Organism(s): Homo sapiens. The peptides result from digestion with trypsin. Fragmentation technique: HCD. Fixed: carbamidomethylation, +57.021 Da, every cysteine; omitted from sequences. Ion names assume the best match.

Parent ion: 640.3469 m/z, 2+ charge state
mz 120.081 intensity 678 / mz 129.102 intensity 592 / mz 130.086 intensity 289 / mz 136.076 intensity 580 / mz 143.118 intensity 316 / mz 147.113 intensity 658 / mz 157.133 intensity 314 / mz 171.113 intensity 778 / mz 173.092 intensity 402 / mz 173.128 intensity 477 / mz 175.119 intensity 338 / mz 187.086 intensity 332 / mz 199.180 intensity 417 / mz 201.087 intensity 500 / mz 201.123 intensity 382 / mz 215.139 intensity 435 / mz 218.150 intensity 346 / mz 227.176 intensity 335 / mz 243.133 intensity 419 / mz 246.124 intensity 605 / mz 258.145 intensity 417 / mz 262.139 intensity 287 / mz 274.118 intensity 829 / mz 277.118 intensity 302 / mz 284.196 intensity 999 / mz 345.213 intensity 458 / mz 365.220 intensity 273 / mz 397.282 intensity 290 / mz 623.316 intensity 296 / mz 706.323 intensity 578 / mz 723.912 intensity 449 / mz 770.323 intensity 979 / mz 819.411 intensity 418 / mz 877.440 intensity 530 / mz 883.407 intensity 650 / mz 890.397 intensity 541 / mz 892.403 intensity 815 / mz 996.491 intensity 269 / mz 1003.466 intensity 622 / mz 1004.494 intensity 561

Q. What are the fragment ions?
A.
175.12 y1+ +R
770.32 y6+
883.41 y7+ +I
996.49 y8+ +L
171.11 b2+ +VA
284.20 b3+ +L
397.28 b4+ +L
706.32 y6-CH4SO+
819.41 y7-CH4SO+
143.12 a2+
136.08 Y immonium

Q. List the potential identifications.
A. VALLIGNM(ox)NYR (confidence 99%)

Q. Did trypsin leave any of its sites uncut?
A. The peptide contains none.

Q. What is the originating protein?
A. Mucosa-associated lymphoid tissue lymphoma translocation protein 1 (MALT1, Q9UDY8), residues 344 to 354.

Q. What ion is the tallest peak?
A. The ion at m/z 284.196 is b3+, corresponding to the first 3 residues (VAL), charge 1+.

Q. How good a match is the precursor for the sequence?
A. The theoretical value, m/z 640.3450, yields a relative error of +3.0 ppm.